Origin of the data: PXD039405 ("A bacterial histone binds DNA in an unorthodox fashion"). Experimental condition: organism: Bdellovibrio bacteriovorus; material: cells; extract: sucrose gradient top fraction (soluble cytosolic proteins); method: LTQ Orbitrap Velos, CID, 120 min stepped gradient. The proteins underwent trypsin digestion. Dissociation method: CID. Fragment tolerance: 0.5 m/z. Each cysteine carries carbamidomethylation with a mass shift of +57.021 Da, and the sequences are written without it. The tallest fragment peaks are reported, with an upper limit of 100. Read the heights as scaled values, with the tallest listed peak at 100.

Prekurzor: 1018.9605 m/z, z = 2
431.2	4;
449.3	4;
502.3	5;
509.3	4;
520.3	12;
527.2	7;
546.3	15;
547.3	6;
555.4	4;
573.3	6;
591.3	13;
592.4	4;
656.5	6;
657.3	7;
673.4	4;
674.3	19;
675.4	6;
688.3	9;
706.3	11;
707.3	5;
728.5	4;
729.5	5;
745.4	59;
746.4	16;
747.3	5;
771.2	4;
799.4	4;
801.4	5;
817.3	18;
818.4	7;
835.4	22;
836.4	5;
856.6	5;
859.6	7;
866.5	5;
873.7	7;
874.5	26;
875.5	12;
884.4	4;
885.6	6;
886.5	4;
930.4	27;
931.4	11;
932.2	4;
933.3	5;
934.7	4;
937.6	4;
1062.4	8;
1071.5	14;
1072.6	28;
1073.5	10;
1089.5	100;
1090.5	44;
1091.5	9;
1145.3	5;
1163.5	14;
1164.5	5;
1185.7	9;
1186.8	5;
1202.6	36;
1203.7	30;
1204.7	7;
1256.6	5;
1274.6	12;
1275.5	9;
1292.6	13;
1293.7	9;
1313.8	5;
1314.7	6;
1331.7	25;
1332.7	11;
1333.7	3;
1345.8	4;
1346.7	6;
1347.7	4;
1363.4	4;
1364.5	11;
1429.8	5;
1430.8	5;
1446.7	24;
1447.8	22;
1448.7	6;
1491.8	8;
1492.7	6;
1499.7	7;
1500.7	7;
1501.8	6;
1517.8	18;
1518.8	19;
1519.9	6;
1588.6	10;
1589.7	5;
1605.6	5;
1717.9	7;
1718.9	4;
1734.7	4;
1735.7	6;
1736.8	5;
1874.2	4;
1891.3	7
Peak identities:
546.3	y5
674.3	y6
745.4	y7
874.5	y8
1089.5	y10
1202.6	y11
1331.7	y12
1446.7	y13
1517.8	y14
1717.9	y16
859.6	y16²⁺
449.3	b4
520.3	b5
591.3	b6
706.3	b7
835.4	b8
1062.4	b10
1163.5	b11
1292.6	b12
1491.8	b14
1605.6	b15
1734.7	b16
1071.5	y10-H2O
1072.6	y10-NH3
1185.7	y11-NH3
1314.7	y12-NH3
1499.7	y14-H2O
1500.7	y14-NH3
431.2	b4-H2O
502.3	b5-H2O
573.3	b6-H2O
688.3	b7-H2O
817.3	b8-H2O
930.4	b9-H2O
1274.6	b12-H2O
1588.6	b15-NH3 or y15
547.3	y5+i
592.4	b6+i
675.4	y6+i
707.3	b7+i
746.4	y7+i
818.4	b8-H2O+i
836.4	b8+i
875.5	y8+i
931.4	b9-H2O+i
1073.5	y10-NH3+i
1090.5	y10+i
1164.5	b11+i
1186.8	y11-NH3+i
1203.7	y11+i
1293.7	b12+i
1332.7	y12+i
1447.8	y13+i
1492.7	b14+i
1501.8	y14-NH3+i
1518.8	y14+i
1718.9	y16+i
Proposed peptides:
- ATM(+15.99)EAADEINTEAQNEGVK (99%)
Bond coverage: 14 of 18
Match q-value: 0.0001
Organism: Bdellovibrio bacteriovorus
Neutral mass: 2035.906 Da
Order taken from the database: A1-M3, G17-K19